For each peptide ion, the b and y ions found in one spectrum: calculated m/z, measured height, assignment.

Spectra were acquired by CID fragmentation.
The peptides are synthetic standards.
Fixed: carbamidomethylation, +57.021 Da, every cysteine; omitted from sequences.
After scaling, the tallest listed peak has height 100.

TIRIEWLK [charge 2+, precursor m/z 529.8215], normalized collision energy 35
215.139; 2 = b2 / 260.197; 9 = y2 / 288.163; 1 = y4^2+ / 307.187; 1 = b5^2+ / 344.705; 1 = y5^2+ / 371.240; 6 = b3 / 400.227; 6 = b6^2+ / 422.756; 2 = y6^2+ / 446.276; 29 = y3 / 456.769; 6 = b7^2+
479.298; 3 = y7^2+ / 484.324; 3 = b4 / 575.319; 2 = y4 / 613.367; 48 = b5 / 688.403; 7 = y5 / 799.446; 54 = b6 / 844.504; 6 = y6 / 912.530; 100 = b7 / 957.588; 1 = y7

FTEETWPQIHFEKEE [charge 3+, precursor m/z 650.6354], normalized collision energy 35
203.103; 1 = y3^2+ / 249.123; 11 = b2 / 277.103; 1 = y2 / 341.158; 1 = y5^2+ / 378.166; 2 = b3 / 405.198; 2 = y3 / 409.688; 2 = y6^2+ / 466.230; 1 = y7^2+ / 507.209; 7 = b4 / 530.259; 2 = y8^2+
534.241; 2 = y4 / 578.785; 57 = y9^2+ / 608.256; 6 = b5 / 635.299; 1 = b10^2+ / 671.825; 44 = y10^2+ / 681.309; 2 = y5 / 708.833; 1 = b11^2+ / 722.349; 46 = y11^2+ / 773.354; 1 = b12^2+ / 794.336; 6 = b6
818.368; 3 = y6 / 851.391; 100 = y13^2+ / 891.388; 1 = b7 / 901.915; 15 = y14^2+ / 901.923; 15 = b14^2+ / 931.452; 1 = y7 / 1019.447; 1 = b8 / 1059.510; 1 = y8 / 1132.531; 1 = b9 / 1156.563; 4 = y9
1269.590; 1 = b10 / 1342.643; 1 = y10 / 1443.690; 1 = y11 / 1545.701; 1 = b12

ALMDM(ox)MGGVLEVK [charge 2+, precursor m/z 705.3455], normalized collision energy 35
246.181; 20 = y2 / 316.169; 5 = b3 / 322.703; 1 = y6^2+ / 351.213; 2 = y7^2+ / 375.224; 24 = y3 / 431.196; 6 = b4 / 488.308; 46 = y4 / 490.251; 7 = y9^2+ / 547.765; 11 = y10^2+ / 578.231; 12 = b5
587.376; 7 = y5 / 613.285; 100 = y11^2+ / 644.398; 18 = y6 / 669.827; 12 = y12^2+ / 701.419; 1 = y7 / 709.272; 1 = b6 / 766.293; 6 = b7 / 823.315; 5 = b8 / 832.460; 35 = y8 / 922.383; 34 = b9
979.495; 23 = y9 / 1035.467; 32 = b10 / 1094.522; 67 = y10 / 1164.510; 33 = b11 / 1225.562; 25 = y11 / 1263.578; 26 = b12 / 1338.647; 1 = y12

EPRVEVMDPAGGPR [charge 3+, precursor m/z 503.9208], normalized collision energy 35
175.119; 1 = y1 / 227.103; 1 = b2 / 229.130; 1 = y5^2+ / 272.172; 1 = y2 / 277.656; 100 = y6^2+ / 306.161; 1 = b5^2+ / 329.193; 7 = y3 / 335.169; 32 = y7^2+ / 386.215; 28 = y4 / 400.690; 10 = y8^2+
421.215; 7 = b7^2+ / 450.224; 5 = y9^2+ / 457.252; 14 = y5 / 478.729; 18 = b8^2+ / 482.272; 3 = b4 / 527.255; 2 = b9^2+ / 554.305; 77 = y6 / 562.774; 4 = b10^2+ / 564.279; 1 = y11^2+ / 591.285; 3 = b11^2+
611.315; 2 = b5 / 619.795; 1 = b12^2+ / 642.330; 1 = y12^2+ / 668.322; 1 = b13^2+ / 669.331; 25 = y7 / 690.856; 1 = y13^2+ / 710.383; 3 = b6 / 800.372; 4 = y8 / 841.424; 5 = b7 / 899.440; 1 = y9
956.451; 8 = b8 / 1053.503; 1 = b9

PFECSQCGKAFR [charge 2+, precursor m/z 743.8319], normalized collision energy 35
245.128; 19 = b2 / 322.187; 22 = y2 / 374.171; 34 = b3 / 393.224; 55 = y3 / 477.235; 2 = y8^2+ / 521.319; 15 = y4 / 534.202; 25 = b4 / 557.250; 44 = y9^2+ / 578.341; 54 = y5 / 583.242; 3 = b10^2+
621.771; 68 = y10^2+ / 656.776; 4 = b11^2+ / 695.306; 100 = y11^2+ / 738.372; 43 = y6 / 749.292; 4 = b6 / 866.430; 40 = y7 / 909.323; 9 = b7 / 953.462; 77 = y8 / 966.344; 5 = b8 / 1094.439; 37 = b9
1113.493; 85 = y9 / 1165.476; 18 = b10 / 1242.535; 54 = y10 / 1312.545; 21 = b11 / 1389.604; 6 = y11

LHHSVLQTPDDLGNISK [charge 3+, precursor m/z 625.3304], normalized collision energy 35
231.140; 1 = y4^2+ / 234.145; 7 = y2 / 251.150; 15 = b2 / 287.658; 1 = b5^2+ / 316.192; 1 = y6^2+ / 344.200; 8 = b6^2+ / 347.229; 2 = y3 / 388.209; 3 = b3 / 408.230; 43 = b7^2+ / 431.219; 1 = y8^2+
458.754; 99 = b8^2+ / 461.272; 3 = y4 / 475.241; 2 = b4 / 479.746; 100 = y9^2+ / 507.280; 2 = b9^2+ / 518.293; 16 = y5 / 530.269; 25 = y10^2+ / 564.793; 7 = b10^2+ / 574.310; 10 = b5 / 594.299; 8 = y11^2+
631.377; 7 = y6 / 650.841; 6 = y12^2+ / 678.849; 18 = b12^2+ / 687.394; 18 = b6 / 700.375; 1 = y13^2+ / 707.360; 1 = b13^2+ / 743.891; 1 = y14^2+ / 746.404; 8 = y7 / 764.381; 5 = b14^2+ / 812.420; 9 = y15^2+
815.452; 19 = b7 / 820.923; 18 = b15^2+ / 861.431; 8 = y8 / 864.439; 7 = b16^2+ / 916.500; 32 = b8 / 958.484; 97 = y9 / 1059.532; 20 = y10 / 1128.580; 1 = b10 / 1187.590; 1 = y11 / 1300.674; 1 = y12
1356.691; 1 = b12

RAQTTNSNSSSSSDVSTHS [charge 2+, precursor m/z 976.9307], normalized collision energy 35
344.156; 15 = y3 / 356.204; 3 = b3 / 431.188; 14 = y4 / 524.244; 5 = b10^2+ / 530.257; 23 = y5 / 558.299; 3 = b5 / 645.284; 27 = y6 / 672.342; 7 = b6 / 732.316; 10 = y7 / 759.374; 12 = b7
819.348; 16 = y8 / 855.880; 16 = b17^2+ / 863.362; 9 = y17^2+ / 873.417; 22 = b8 / 906.380; 20 = y9 / 924.409; 82 = b18^2+ / 960.449; 43 = b9 / 993.412; 11 = y10 / 1047.481; 24 = b10 / 1221.545; 33 = b12
1281.519; 16 = y13 / 1395.562; 6 = y14 / 1423.604; 62 = b14 / 1522.673; 100 = b15 / 1609.705; 44 = b16 / 1710.753; 71 = b17

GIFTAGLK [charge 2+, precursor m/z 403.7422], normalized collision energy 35
147.113; 1 = y1 / 171.113; 23 = b2 / 245.155; 1 = y5^2+ / 260.197; 1 = y2 / 317.218; 2 = y3 / 318.181; 16 = b3 / 318.689; 16 = y6^2+ / 375.231; 1 = y7^2+ / 388.255; 3 = y4 / 419.229; 2 = b4
489.303; 11 = y5 / 490.266; 3 = b5 / 547.287; 1 = b6 / 636.372; 100 = y6 / 660.372; 2 = b7 / 749.456; 1 = y7

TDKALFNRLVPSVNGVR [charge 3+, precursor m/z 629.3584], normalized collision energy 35
217.082; 1 = b2 / 265.153; 1 = b5^2+ / 274.187; 1 = y2 / 316.180; 1 = y6^2+ / 331.209; 1 = y3 / 345.177; 3 = b3 / 364.706; 15 = y7^2+ / 414.240; 1 = y8^2+ / 416.214; 7 = b4 / 445.252; 3 = y4
473.759; 6 = b8^2+ / 529.298; 8 = b5 / 530.301; 9 = b9^2+ / 544.320; 22 = y5 / 548.833; 3 = y10^2+ / 579.835; 48 = b10^2+ / 605.854; 8 = y11^2+ / 631.352; 1 = y6 / 671.878; 1 = b12^2+ / 676.366; 3 = b6
679.389; 21 = y12^2+ / 721.412; 1 = b13^2+ / 728.405; 100 = y7 / 735.931; 53 = y13^2+ / 771.449; 79 = y14^2+ / 778.433; 1 = b14^2+ / 790.409; 1 = b7 / 827.473; 5 = y8 / 835.497; 16 = y15^2+ / 856.478; 3 = b16^2+
893.010; 1 = y16^2+ / 940.557; 2 = y9 / 946.510; 1 = b8 / 1059.595; 1 = b9 / 1158.663; 8 = b10

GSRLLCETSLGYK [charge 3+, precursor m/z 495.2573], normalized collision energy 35
145.061; 1 = b2 / 147.113; 3 = y1 / 184.102; 1 = y3^2+ / 207.627; 1 = b4^2+ / 264.169; 30 = b5^2+ / 284.160; 5 = y5^2+ / 301.162; 5 = b3 / 310.176; 7 = y2 / 334.684; 32 = y6^2+ / 344.184; 100 = b6^2+
367.198; 56 = y3 / 399.206; 5 = y7^2+ / 408.705; 87 = b7^2+ / 414.246; 12 = b4 / 459.229; 86 = b8^2+ / 479.221; 61 = y8^2+ / 480.282; 53 = y4 / 502.745; 5 = b9^2+ / 527.330; 59 = b5 / 535.763; 10 = y9^2+
559.287; 19 = b10^2+ / 567.314; 80 = y5 / 587.798; 7 = b11^2+ / 592.305; 4 = y10^2+ / 668.361; 94 = y6 / 669.330; 41 = b12^2+ / 670.356; 16 = y11^2+ / 687.361; 17 = b6 / 713.872; 4 = y12^2+ / 797.404; 77 = y7
816.403; 15 = b7 / 917.451; 2 = b8 / 957.435; 16 = y8 / 1004.483; 2 = b9 / 1174.589; 1 = b11

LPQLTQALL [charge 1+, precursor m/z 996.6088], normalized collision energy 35
316.223; 1 = y3 / 339.203; 9 = b3 / 444.282; 1 = y4 / 452.287; 6 = b4 / 545.329; 1 = y5 / 553.334; 8 = b5 / 658.413; 1 = y6 / 681.393; 21 = b6 / 752.430; 61 = b7 / 786.472; 3 = y7
865.514; 100 = b8 / 883.525; 6 = y8